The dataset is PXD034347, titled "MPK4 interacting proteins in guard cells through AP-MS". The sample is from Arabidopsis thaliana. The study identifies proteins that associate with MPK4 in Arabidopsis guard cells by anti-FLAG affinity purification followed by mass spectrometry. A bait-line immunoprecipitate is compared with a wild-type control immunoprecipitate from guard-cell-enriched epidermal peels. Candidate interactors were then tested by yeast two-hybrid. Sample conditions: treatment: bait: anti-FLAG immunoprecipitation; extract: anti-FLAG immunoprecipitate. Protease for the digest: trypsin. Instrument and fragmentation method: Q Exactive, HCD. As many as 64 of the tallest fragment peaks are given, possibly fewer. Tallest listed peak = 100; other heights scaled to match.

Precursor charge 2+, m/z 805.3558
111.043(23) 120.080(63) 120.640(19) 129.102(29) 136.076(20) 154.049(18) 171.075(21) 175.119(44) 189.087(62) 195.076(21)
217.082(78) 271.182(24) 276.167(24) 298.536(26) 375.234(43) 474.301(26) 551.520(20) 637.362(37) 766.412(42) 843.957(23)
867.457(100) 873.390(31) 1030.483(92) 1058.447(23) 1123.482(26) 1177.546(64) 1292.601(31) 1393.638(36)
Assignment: SETDFM(diox)TEYVVTR, high, 90%
Mods: dioxidation on M6
Formula: C68H104N16O27S
Precursor error: -0.4 ppm
Bonds covered: 11 of 12
Measured neutral mass: 1608.697 Da
Residues whose order the peaks leave open: S1-E2
Assigned peaks: 120.08 [Imm-F], 136.08 [Imm-Y], 175.12 [y1], 189.09 [a2], 217.08 [b2], 276.17 [y2], 375.23 [y3], 474.30 [y4], 637.36 [y5], 766.41 [y6], 867.46 [y7], 1030.48 [y8], 1177.55 [y9], 1292.60 [y10], 1393.64 [y11]